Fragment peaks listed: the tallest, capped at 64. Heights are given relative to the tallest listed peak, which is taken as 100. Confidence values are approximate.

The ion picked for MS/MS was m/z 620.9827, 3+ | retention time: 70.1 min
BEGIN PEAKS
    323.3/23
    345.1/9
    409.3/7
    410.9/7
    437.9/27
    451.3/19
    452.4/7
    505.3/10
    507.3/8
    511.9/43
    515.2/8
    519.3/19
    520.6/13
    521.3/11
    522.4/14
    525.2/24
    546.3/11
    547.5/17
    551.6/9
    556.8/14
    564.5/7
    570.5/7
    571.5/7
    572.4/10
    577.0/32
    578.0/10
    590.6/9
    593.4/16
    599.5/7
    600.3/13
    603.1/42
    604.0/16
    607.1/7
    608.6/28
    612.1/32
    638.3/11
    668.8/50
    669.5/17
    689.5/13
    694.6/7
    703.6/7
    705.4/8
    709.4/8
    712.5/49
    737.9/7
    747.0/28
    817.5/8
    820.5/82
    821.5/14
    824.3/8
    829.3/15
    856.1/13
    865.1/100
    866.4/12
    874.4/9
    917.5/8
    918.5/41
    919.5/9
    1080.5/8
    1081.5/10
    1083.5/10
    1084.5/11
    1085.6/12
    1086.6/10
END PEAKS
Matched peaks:
| m/z | ion |
|---|---|
| 525.2 | y5 |
| 638.3 | y6 +L |
| 709.4 | y7 +A |
| 824.3 | y8 +D |
| 505.3 | b2 +(tmtpro)-VT |
| 689.5 | b4 +IA |
| 817.5 | b5 +Q |
| 874.4 | b6 +G |
| 519.3 | b7^2+ +Y |
| 577.0 | b8^2+ +D |
| 612.1 | b9^2+ +A |
| 668.8 | b10^2+ +L |
| 712.5 | b11^2+ +S |
| 829.3 | b13^2+ +SM(ox) |
| 865.1 | b14^2+ +A |
| 507.3 | y5-H2O |
| 600.3 | b3-H2O |
| 703.6 | b11-H2O^2+ |
| 747.0 | b12-H2O^2+ |
| 820.5 | b13-H2O^2+ |
| 856.1 | b14-H2O^2+ |
Suggested sequence: (tmtpro)-VTIAQGYDALSSM(ox)AN (confidence 0.90)
Modifications: a TMTpro tag on the N-terminus and oxidation on M13 | Chemical formula: C73[13C]7H130N18[15N]2O28S | Calculated mass: 1859.9260 Da | Intensity explained: 48% | From protein: NAD(P) transhydrogenase, mitochondrial (NNT, Q13423) | Species: Homo sapiens | Stretches of unproven order: V1-T2, I3-A4, S12-M13

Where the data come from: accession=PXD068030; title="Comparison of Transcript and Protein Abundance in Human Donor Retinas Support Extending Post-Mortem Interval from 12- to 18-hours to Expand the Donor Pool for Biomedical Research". This one is from Homo sapiens. Sample details: material: retina (macular punch inferior to fovea); mixed in multiplex: post-mortem interval 12 h and 18 h, 7 donors; fraction: high pH fraction 23% acetonitrile. Cleavage enzyme: trypsin. Mass spectrometer: Orbitrap Eclipse. Fragmentation method: CID. Low-resolution MS/MS; allow 0.5 m/z on fragment masses.